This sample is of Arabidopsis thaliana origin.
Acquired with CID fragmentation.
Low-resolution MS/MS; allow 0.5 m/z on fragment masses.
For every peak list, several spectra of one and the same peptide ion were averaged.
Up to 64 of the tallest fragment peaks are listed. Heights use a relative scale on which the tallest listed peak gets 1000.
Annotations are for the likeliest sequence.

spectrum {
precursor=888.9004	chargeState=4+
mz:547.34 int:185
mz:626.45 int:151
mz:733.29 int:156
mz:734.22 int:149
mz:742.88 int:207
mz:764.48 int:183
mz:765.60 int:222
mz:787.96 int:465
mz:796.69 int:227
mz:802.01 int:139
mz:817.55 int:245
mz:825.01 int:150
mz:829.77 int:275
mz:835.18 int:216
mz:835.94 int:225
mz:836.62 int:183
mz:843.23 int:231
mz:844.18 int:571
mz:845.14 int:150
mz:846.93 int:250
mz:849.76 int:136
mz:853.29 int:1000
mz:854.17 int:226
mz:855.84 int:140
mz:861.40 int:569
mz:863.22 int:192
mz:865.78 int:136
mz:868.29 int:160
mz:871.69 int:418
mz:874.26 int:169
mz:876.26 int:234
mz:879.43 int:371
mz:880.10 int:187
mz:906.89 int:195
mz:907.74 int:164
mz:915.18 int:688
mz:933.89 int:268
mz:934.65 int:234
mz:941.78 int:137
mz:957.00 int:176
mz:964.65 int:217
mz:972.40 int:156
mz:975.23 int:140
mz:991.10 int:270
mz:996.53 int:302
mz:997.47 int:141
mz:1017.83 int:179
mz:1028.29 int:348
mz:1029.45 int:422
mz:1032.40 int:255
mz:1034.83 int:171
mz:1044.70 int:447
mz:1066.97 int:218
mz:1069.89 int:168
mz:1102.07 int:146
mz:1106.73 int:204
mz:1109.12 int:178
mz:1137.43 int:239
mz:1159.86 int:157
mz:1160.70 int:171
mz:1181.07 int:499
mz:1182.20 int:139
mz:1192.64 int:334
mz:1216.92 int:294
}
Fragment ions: 844.18 (y15^2), 879.43 (y16^2 +A), 915.18 (y17^2 +A), 964.65 (y18^2 +V), 1044.70 (y19^2 +C(cam)), 1109.12 (y20^2 +E), 1137.43 (y21^2 +G), 1181.07 (y22^2 +S), 787.96 (y22^3), 853.29 (y24^3 +PV), 996.53 (b6), 1192.64 (b8 +PV), 933.89 (b15^2), 997.47 (b6+i)
Leading candidate: (itraq8)-ETC(cam)ADDPVSGEC(cam)VAAW(ox)DEVEELSAAASHAR (fairly high)
Modified residues: an iTRAQ 8-plex tag on the N-terminus, carbamidomethylation on C3, carbamidomethylation on C12 and oxidation on W16; Chemical formula: C139[13C]7H226N41[15N]O57S2; Calculated monoisotopic mass: 3551.5724 Da; Matched intensity: 35%; Source protein: Calvin cycle protein CP12-1, chloroplastic (CP12-1, O22914); Organism: Arabidopsis thaliana